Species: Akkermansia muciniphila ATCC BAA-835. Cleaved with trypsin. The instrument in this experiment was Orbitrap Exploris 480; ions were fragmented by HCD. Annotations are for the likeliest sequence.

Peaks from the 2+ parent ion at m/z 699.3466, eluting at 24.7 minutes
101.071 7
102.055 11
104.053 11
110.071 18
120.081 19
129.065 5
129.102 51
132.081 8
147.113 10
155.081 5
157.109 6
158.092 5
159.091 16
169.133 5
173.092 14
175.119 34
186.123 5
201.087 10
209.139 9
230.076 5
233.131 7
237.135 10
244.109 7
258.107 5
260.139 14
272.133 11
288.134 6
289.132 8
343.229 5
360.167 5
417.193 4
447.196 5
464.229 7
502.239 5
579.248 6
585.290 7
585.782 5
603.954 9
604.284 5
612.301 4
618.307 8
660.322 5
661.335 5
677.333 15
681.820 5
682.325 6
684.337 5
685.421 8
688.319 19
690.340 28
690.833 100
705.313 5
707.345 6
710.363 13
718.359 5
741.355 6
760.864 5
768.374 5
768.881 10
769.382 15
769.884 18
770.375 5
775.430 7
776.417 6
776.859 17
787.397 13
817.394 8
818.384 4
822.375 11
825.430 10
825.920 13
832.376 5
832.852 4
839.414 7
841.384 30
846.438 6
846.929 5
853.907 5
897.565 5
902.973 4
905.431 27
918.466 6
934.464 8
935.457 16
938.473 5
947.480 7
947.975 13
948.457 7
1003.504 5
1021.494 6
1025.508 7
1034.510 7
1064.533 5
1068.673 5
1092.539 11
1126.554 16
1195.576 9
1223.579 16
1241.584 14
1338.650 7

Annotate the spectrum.
| m/z | ion |
|---|---|
| 102.06 | immonium E |
| 104.05 | immonium M |
| 120.08 | immonium F |
| 157.11 | y(1)-H2O |
| 158.09 | y(1)-NH3 |
| 175.12 | y(1) |
| 272.13 | b(2) |
| 289.13 | y(2)-NH3 |
| 360.17 | y(3)-NH3 |
| 447.20 | y(4)-NH3 |
| 464.23 | y(4) |
| 502.24 | b(9)-H2O++ |
| 612.30 | b(11)++ |
| 688.32 | b(6) |
| 690.34 | precursor-H2O++ |
| 690.83 | precursor-NH3++ |
| 710.36 | y(6) |
| 769.38 | b(7)-H2O |
| 770.38 | b(7)-NH3 |
| 787.40 | b(7) |
| 822.38 | y(7)-NH3 |
| 839.41 | y(7) |
| 934.46 | b(8) |
| 938.47 | y(8) |
| 1021.49 | b(9) |
| 1025.51 | y(9) |
| 1064.53 | a(10) |
| 1092.54 | b(10) |
| 1126.55 | y(10) |
| 1195.58 | a(11) |
| 1223.58 | b(11) |
| 1241.58 | y(11) |

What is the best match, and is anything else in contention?
RDTSVEVFSAMR
Chance of being right: 99%

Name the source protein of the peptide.
GTPase Der (der, B2UMV5), residues 253 to 264.

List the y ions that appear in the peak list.
y1, y4, y6, y7, y8, y9, y10 and y11.

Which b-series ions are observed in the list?
b2, b6, b7, b8, b9, b10 and b11.

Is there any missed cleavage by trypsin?
Cleavage was missed after R1, for a total of 1.